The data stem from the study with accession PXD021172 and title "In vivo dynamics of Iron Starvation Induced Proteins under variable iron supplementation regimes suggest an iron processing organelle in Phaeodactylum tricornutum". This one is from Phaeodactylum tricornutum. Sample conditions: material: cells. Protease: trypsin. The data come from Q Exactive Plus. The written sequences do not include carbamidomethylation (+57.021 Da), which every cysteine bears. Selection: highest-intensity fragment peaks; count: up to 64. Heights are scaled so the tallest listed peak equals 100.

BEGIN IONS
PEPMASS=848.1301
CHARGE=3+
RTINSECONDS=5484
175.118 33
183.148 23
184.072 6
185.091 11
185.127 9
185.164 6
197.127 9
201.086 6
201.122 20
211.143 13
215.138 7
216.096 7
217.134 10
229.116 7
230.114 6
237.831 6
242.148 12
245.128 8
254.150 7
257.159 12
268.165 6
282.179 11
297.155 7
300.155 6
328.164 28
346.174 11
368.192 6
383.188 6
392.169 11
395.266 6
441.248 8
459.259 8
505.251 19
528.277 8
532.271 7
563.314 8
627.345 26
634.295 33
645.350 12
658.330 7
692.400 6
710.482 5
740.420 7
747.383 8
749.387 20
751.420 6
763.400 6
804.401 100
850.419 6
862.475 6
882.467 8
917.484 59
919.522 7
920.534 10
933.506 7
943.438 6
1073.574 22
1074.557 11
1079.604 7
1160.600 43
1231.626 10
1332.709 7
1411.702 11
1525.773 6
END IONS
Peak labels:
  175.12 y1
  392.17 y3
  505.25 y4
  634.30 y5
  747.38 y6
  804.40 y7
  917.48 y8
  1073.57 y10
  1160.60 y11
  1231.63 y12
  1332.71 y13
  532.27 b5
  645.35 b6
  528.28 y10-18(2+)
  658.33 y13-17(2+)
  627.35 b6-18
  183.15 int IP-28
  185.09 int SP
  185.13 int AL
  197.13 int TI-18
  211.14 int IP
  215.14 int TI
  216.10 int NT
  217.13 int PF-28
  245.13 int PF
  282.18 int IPA
  300.16 int GIE
  328.16 int PFT-18
  346.17 int PFT
  395.27 int IPAL
  459.26 int PFTI
Match: VSPFTIPALLGNTASGVIGIEIGCR
Match probability: 99%
Chemical formula: C113H188N30O34S | Precursor mass error: +2.3 ppm | Bond coverage: 13 of 24 | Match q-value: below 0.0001 | Source protein: Nodulation protein E (KASII, A0A1P8BJW1) | Taxon: Phaeodactylum tricornutum